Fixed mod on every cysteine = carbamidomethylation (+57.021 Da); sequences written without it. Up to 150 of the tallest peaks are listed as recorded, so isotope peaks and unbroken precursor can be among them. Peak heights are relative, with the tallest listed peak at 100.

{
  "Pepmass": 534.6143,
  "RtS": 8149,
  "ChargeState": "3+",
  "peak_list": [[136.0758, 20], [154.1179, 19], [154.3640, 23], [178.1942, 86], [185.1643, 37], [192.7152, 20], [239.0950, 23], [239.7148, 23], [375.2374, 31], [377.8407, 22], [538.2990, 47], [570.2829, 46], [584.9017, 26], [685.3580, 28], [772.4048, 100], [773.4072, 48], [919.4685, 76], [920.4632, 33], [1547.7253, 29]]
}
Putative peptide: LVDQNIFSFYLSR (99%)
Mods: none
Elemental formula: C75H112N18O21
Theoretical neutral mass: 1600.8249 Da
Bonds covered: 6 of 12
From protein: Cathepsin D (CTSD, P07339)
Position in protein: 223-235
Order not fixed by the main ion series: L1-N5, L11-R13
Explained peaks: imm(Y) 136.0758; a2 185.1643; y3 375.2374; y4 538.2990; b5 570.2829; y5 685.3580; y6 772.4048; y6 iso1 773.4072; y7 919.4685

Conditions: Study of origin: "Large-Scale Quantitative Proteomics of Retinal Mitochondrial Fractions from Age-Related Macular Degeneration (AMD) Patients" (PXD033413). Organism: Homo sapiens. The protease here was trypsin. Source instrument: Orbitrap Fusion Lumos.